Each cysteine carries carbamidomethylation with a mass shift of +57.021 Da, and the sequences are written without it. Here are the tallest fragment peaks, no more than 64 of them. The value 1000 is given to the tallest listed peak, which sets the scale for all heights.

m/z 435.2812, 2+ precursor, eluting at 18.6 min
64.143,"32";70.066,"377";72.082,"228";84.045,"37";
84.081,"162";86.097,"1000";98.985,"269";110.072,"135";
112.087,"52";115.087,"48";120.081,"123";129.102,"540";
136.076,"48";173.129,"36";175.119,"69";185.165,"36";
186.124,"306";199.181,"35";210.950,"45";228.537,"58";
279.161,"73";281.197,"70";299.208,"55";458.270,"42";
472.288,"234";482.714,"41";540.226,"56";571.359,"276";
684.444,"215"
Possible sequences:
1. GKLVSLPR (high)
Intensity explained: 65%
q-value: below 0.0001
Protein: GTP pyrophosphokinase rsh (spoT, A0A0H3C9W6)
Residues: 421-428
Organism: Caulobacter vibrioides
Order taken from the database: G1-K2, S5-P7
Annotation: 175.119 is y(1)+, 472.288 is y(4)+, 571.359 is y(5)+, 684.444 is y(6)+, 186.124 is b(2)+, 299.208 is b(3)+, 281.197 is b(3)-H2O+, 70.066 is P immonium, 72.082 is V immonium, 84.081 is K-NH3 immonium, 86.097 is L/I immonium, 112.087 is R-NH3 immonium

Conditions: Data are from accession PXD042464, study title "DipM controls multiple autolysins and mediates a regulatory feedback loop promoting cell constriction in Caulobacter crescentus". Sample origin: Caulobacter vibrioides. Sample conditions: strain: NA1000 derivative; material: cells; extract: anti-FLAG co-immunoprecipitation after formaldehyde crosslinking. The proteins had been digested by trypsin. Precursors were fragmented using HCD; instrument: Q Exactive Plus.